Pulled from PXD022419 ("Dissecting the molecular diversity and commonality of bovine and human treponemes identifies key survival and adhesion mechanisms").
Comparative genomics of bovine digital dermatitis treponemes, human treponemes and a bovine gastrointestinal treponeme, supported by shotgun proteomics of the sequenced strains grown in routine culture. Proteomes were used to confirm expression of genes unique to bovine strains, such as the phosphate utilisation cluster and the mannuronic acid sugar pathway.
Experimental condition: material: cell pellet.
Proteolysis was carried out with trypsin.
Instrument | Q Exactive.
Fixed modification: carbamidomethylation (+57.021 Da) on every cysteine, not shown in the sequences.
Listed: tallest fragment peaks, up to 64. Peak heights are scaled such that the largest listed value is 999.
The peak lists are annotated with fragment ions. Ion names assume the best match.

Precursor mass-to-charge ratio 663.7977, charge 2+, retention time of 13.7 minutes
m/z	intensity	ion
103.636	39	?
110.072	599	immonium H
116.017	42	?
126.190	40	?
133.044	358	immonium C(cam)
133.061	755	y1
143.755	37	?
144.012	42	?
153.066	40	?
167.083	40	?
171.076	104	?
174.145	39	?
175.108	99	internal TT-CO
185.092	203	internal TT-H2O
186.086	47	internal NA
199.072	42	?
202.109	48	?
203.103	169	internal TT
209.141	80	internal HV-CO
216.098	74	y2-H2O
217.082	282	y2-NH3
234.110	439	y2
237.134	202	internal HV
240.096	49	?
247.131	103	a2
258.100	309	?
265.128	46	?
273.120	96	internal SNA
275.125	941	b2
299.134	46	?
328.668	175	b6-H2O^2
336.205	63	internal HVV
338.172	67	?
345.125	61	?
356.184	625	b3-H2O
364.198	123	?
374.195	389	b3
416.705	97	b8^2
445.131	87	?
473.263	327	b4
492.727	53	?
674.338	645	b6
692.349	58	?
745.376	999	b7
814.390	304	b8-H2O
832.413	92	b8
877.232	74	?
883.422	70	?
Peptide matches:
* HHVVSNASCTTN [99%]
Mods: only the fixed ones
Theoretical neutral mass: 1325.5782 Da
Mass error: +2.0 ppm
Bond coverage: 8 of 11
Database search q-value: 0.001
Peptide ends: one end was not made by the enzyme
Order not shown by the fragments: S5-N6, C9-T10